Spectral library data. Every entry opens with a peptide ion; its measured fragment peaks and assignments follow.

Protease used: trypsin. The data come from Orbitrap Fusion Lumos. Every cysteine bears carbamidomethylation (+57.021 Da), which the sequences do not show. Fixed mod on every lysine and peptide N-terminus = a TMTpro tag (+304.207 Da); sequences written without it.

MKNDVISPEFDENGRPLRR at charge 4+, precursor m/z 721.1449
pic 175.119 / 58 [y1]
pic 213.284 / 4
pic 222.419 / 3
pic 226.824 / 66
pic 232.176 / 10
pic 233.180 / 11
pic 234.003 / 3
pic 234.426 / 3
pic 305.214 / 10 [intact tag]
pic 314.698 / 4
pic 391.192 / 12
pic 402.275 / 7
pic 406.263 / 6
pic 434.766 / 8 [y7^2]
pic 436.255 / 8 [b1]
pic 451.320 / 9
pic 476.987 / 6
pic 490.283 / 9 [y8-H2O^2]
pic 490.773 / 14 [y8-NH3^2]
pic 499.287 / 33 [y8^2]
pic 501.346 / 7
pic 541.358 / 5 [y4]
pic 542.297 / 12
pic 548.287 / 6 [y9-NH3^2]
pic 548.811 / 7
pic 549.317 / 52 [b4^2]
pic 598.354 / 4
pic 598.850 / 21 [b5^2]
pic 600.319 / 6
pic 630.331 / 8 [y10^2]
pic 655.396 / 16 [b6^2]
pic 663.360 / 7
pic 682.118 / 31
pic 682.370 / 26
pic 690.412 / 5
pic 695.140 / 5
pic 698.912 / 21 [b7^2]
pic 706.137 / 32
pic 706.387 / 41
pic 712.359 / 60
pic 716.642 / 54 [precursor-H2O^4]
pic 716.889 / 93 [precursor-NH3^4]
pic 717.140 / 54 [precursor-NH3^4+i]
pic 855.778 / 17
pic 884.465 / 14 [y15-NH3^2]
pic 887.802 / 26
pic 892.975 / 23 [y15^2]
pic 896.801 / 16
pic 901.806 / 43
pic 907.477 / 35
pic 907.813 / 100
pic 1091.050 / 5
pic 1156.006 / 5
pic 1195.094 / 7
pic 1272.142 / 19
pic 1274.156 / 16
pic 1280.601 / 14
pic 1281.147 / 22
pic 1281.625 / 32
pic 1724.869 / 6
pic 2256.767 / 5
pic 2337.925 / 4
Estimated confidence: confident, 99%

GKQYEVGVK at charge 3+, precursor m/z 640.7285
pic 226.817 / 17
pic 226.833 / 3
pic 230.169 / 6
pic 232.176 / 10
pic 233.179 / 12
pic 291.185 / 3
pic 305.214 / 13 [intact tag]
pic 362.236 / 4 [b1]
pic 388.288 / 6
pic 447.273 / 4
pic 447.803 / 3
pic 451.320 / 31 [y1]
pic 461.802 / 9 [b3^2]
pic 529.336 / 5
pic 543.334 / 11 [b4^2]
pic 550.389 / 7 [y2]
pic 593.857 / 3
pic 594.359 / 3
pic 607.409 / 35 [y3]
pic 607.854 / 27 [b5^2]
pic 657.890 / 12
pic 685.899 / 13 [b7^2]
pic 686.401 / 16 [b7^2+i]
pic 706.476 / 16 [y4]
pic 721.432 / 5
pic 735.434 / 11 [b8^2]
pic 745.430 / 3
pic 761.458 / 3
pic 872.011 / 9
pic 880.023 / 41
pic 880.522 / 100
pic 883.029 / 34
pic 925.524 / 4
pic 993.493 / 2
pic 998.586 / 6 [y6]
pic 999.585 / 6 [y6+i]
pic 1026.568 / 3
pic 1053.564 / 7
pic 1054.568 / 8
pic 1060.584 / 2
pic 1120.677 / 6
pic 1126.647 / 4 [y7]
pic 1152.636 / 5
pic 1153.636 / 9
pic 1159.645 / 3
pic 1210.667 / 5
pic 1214.704 / 5 [b5]
pic 1215.696 / 6
pic 1281.730 / 3
pic 1308.724 / 3
pic 1309.719 / 7
pic 1313.761 / 4 [b6]
pic 1314.758 / 5 [b6+i]
pic 1371.794 / 3
pic 1455.830 / 5
pic 1527.866 / 6
pic 1528.866 / 6
pic 1580.891 / 4
pic 1597.903 / 19
pic 1598.904 / 28
pic 1600.900 / 35
pic 1607.929 / 8
pic 1608.932 / 11
pic 1611.947 / 7
Estimated confidence: confident, 99%

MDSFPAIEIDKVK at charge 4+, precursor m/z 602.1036
pic 120.080 / 13 [F immonium]
pic 200.102 / 4
pic 226.821 / 36
pic 230.169 / 4
pic 233.180 / 3
pic 243.133 / 4
pic 243.387 / 4
pic 305.213 / 11 [intact tag]
pic 315.200 / 26
pic 323.225 / 3
pic 344.143 / 4
pic 353.716 / 3
pic 361.194 / 3
pic 382.736 / 5
pic 388.287 / 9
pic 395.246 / 4
pic 396.731 / 12
pic 411.222 / 5 [int. PAIE]
pic 419.257 / 9
pic 451.318 / 70 [y1]
pic 452.281 / 13
pic 453.279 / 15
pic 489.332 / 4
pic 491.848 / 8 [y3^2]
pic 504.344 / 4
pic 523.318 / 7
pic 532.340 / 42
pic 549.359 / 19 [y4^2]
pic 550.387 / 24 [y2]
pic 551.280 / 16 [b2]
pic 605.904 / 16 [y5^2]
pic 637.360 / 20
pic 637.420 / 14
pic 638.303 / 18
pic 638.363 / 28
pic 638.422 / 16
pic 670.423 / 20 [y6^2]
pic 708.455 / 11
pic 709.460 / 12
pic 726.963 / 15 [y7^2]
pic 757.386 / 9 [a4]
pic 764.462 / 9
pic 767.369 / 8 [b4-H2O]
pic 785.379 / 35 [b4]
pic 792.454 / 100
pic 811.011 / 4 [y9^2]
pic 822.458 / 7
pic 832.465 / 3
pic 860.522 / 5
pic 877.553 / 3
pic 889.523 / 3
pic 890.504 / 9
pic 905.538 / 12
pic 938.579 / 5
pic 953.469 / 14 [b6]
pic 976.575 / 15 [y12-H2O^2]
pic 980.491 / 13
pic 981.500 / 29
pic 982.503 / 42
pic 1019.545 / 4
pic 1020.559 / 4
pic 1051.657 / 3
pic 1104.644 / 4
pic 1236.652 / 3
Estimated confidence: confident, 99%

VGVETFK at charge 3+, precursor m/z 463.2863
pic 120.081 / 22 [F immonium]
pic 136.075 / 42
pic 201.124 / 3
pic 213.087 / 3
pic 221.128 / 7
pic 226.815 / 24
pic 226.831 / 12
pic 232.176 / 3
pic 288.674 / 7
pic 299.697 / 4 [y2^2]
pic 303.174 / 4
pic 305.214 / 11 [intact tag]
pic 306.694 / 8
pic 343.016 / 4
pic 359.028 / 10
pic 361.025 / 26
pic 362.238 / 6
pic 376.287 / 8 [a1]
pic 388.288 / 7
pic 404.282 / 30 [b1]
pic 416.261 / 8
pic 431.086 / 13
pic 449.750 / 17
pic 451.319 / 100 [y1]
pic 461.303 / 42 [b2]
pic 475.319 / 15
pic 515.332 / 6
pic 532.377 / 10 [a3]
pic 546.356 / 5
pic 560.370 / 28 [b3]
pic 564.403 / 14
pic 598.389 / 14 [y2]
pic 612.381 / 40
pic 661.380 / 45
pic 689.409 / 12 [b4]
pic 699.433 / 5 [y3]
pic 726.429 / 12
pic 738.359 / 5
pic 745.293 / 5
pic 764.497 / 4
pic 765.494 / 4
pic 772.452 / 4 [b5-H2O]
pic 790.468 / 3 [b5]
pic 796.446 / 4
pic 813.450 / 12
pic 824.440 / 8
pic 951.833 / 3
pic 1170.938 / 3
Estimated confidence: confident, 98%